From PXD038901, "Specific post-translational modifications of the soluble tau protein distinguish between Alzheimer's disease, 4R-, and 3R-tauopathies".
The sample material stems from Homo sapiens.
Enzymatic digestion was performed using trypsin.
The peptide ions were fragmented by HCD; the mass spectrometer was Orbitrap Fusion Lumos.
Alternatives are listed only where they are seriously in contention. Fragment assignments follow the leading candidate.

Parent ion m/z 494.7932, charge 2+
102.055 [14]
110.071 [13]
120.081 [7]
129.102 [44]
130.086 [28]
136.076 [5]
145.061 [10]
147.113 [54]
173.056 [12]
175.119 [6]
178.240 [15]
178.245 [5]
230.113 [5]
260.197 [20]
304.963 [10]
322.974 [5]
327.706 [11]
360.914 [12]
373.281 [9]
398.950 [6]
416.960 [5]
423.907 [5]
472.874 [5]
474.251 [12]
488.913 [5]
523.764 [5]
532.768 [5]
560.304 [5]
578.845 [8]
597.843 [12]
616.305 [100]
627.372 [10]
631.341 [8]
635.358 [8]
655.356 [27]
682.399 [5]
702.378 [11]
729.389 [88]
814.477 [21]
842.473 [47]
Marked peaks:
147.113 y1
260.197 y2
373.281 y3
616.305 b6
729.389 b7
842.473 b8
129.102 y1-H2O
130.086 y1-NH3
814.477 a8
Proposed peptide: GRTSVDIIK - 90%
PTMs: none; Elemental formula: C42H77N13O14; Monoisotopic mass: 987.5713 Da; Error: +0.6 ppm; Share of listed intensity explained: 60%; Backbone bonds with an ion: 3 of 8; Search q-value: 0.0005; Residues whose order the peaks leave open: G1-D6